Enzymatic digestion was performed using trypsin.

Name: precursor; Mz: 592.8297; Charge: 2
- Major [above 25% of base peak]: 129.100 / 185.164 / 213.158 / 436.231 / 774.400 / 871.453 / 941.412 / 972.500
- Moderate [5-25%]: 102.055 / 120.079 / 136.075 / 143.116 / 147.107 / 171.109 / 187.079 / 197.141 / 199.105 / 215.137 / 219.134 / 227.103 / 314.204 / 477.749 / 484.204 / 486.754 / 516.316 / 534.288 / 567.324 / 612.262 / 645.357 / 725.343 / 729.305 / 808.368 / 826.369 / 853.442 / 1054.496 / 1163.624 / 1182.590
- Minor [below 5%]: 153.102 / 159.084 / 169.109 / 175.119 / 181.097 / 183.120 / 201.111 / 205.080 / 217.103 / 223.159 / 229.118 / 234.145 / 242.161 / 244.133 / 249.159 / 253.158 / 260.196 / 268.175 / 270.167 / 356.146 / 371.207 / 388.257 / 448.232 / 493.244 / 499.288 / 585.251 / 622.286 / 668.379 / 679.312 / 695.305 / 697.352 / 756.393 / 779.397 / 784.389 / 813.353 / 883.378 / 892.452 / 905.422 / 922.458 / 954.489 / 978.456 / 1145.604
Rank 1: VLTPEEQQLK
Probability: 99%
Mods: none
Elemental formula: C52H89N13O18
Calculated monoisotopic mass: 1183.6449 Da
Neutral mass: 1183.645 Da
Stretches of unproven order: V1-L2, L9-K10
Peak identities: 102.055 imm E | 185.164 a2 | 213.158 b2 | 227.103 internal PE | 260.196 y2 | 314.204 b3 | 356.146 internal PEE | 388.257 y3 | 436.231 y7++ | 477.749 y8-H2O++ | 484.204 internal PEEQ | 486.754 y8++ | 499.288 y4-NH3 | 516.316 y4 | 534.288 y9-H2O++ | 612.262 internal PEEQQ | 645.357 y5 | 725.343 internal PEEQQL | 756.393 y6-H2O | 774.400 y6 | 779.397 b7-H2O | 853.442 y7-H2O | 871.453 y7 | 954.489 y8-H2O | 972.500 y8